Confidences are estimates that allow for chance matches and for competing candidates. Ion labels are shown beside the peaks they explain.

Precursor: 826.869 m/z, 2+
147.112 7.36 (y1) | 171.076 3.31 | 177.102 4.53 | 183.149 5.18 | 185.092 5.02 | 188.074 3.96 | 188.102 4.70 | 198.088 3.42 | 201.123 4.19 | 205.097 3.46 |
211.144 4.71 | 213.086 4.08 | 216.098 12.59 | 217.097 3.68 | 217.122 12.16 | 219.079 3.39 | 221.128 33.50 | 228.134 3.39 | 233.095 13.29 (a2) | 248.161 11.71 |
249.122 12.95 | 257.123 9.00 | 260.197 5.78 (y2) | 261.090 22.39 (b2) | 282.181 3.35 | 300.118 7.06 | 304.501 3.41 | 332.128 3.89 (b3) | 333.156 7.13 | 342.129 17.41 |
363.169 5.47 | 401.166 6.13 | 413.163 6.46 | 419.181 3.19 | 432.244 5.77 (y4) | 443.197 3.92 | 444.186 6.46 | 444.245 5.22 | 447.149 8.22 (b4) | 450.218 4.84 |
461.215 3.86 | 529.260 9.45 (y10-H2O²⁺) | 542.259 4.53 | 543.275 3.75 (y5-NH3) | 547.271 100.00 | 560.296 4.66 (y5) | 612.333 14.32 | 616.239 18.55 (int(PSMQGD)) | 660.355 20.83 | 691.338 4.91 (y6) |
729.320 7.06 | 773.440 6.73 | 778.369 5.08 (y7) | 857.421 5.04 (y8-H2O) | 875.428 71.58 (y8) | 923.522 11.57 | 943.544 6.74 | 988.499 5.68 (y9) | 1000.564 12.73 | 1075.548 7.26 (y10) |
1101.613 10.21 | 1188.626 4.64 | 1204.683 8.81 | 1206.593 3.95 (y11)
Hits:
* MEADMSIPSMQGDLK, firm, 99%
Chemical formula: C67H113N17O25S3; Calculated mass: 1651.7256 Da; Backbone bonds with an ion: 12 of 14; Taxon: Homo sapiens; Measured neutral mass: 1651.723 Da; Order taken from the database: M1-E2, G12-D13

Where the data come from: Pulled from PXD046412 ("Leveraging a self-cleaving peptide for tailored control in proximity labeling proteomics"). Sample source (organism): Homo sapiens. Conditions of this sample: material: cells; extract: streptavidin pull-down of biotinylated proteins. Peptides were generated by digestion with trypsin. Acquisition instrument: Q Exactive HF. Charge deconvolution was applied to those fragments whose charge was readable.